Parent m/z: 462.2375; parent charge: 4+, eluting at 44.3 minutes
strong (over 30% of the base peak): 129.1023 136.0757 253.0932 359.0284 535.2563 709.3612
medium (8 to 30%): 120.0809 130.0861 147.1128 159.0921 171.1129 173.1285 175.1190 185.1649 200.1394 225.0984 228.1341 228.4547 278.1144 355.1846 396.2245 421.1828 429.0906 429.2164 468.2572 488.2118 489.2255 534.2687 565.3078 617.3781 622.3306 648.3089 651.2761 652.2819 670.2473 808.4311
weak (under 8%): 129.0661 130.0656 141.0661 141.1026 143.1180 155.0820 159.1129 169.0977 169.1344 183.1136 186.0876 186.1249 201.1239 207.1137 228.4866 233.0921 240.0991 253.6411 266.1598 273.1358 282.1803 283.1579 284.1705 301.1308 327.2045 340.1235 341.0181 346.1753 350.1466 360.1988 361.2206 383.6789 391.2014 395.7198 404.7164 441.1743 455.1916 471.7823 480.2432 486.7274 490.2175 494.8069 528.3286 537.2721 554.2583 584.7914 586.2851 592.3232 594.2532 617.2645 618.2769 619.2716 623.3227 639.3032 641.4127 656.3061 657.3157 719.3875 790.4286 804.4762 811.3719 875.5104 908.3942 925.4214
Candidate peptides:
* DHPALNYNIVSGPPSHK	99%
Mods: none; Theoretical neutral mass: 1844.9169 Da; Source protein: Serine palmitoyltransferase 1 (SPTLC1, O15269); Position in protein: 76-92; Measured neutral mass: 1844.921 Da
Interpreted peaks: 129.1023 y1-H2O, 130.0861 y1-NH3, 136.0757 Imm-Y, 147.1128 y1, 225.0984 a2, 253.0932 b2, 266.1598 y2-H2O, 282.1803 internal PAL, 283.1579 y5++, 284.1705 y2, 327.2045 internal NIV, 350.1466 b3, 355.1846 y7++, 396.2245 internal PALN, 404.7164 y8++, 421.1828 b4, 468.2572 y4, 534.2687 b5, 565.3078 y5, 622.3306 y6, 648.3089 b6, 709.3612 y7, 808.4311 y8, 811.3719 b7, 908.3942 b8-NH3, 925.4214 b8

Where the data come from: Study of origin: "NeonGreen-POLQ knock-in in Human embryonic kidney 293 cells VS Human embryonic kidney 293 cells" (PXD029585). Source species: Homo sapiens. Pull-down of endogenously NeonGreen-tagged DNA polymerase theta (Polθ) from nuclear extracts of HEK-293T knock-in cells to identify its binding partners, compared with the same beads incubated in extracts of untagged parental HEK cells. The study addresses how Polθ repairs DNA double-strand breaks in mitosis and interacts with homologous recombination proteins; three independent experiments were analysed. Conditions of this sample: strain: HEK-293T; material: nuclear extract; extract: mNeonGreen-Trap immunoprecipitation. Proteins were cut into peptides with trypsin. Precursors were fragmented using HCD; instrument: Orbitrap Exploris 480.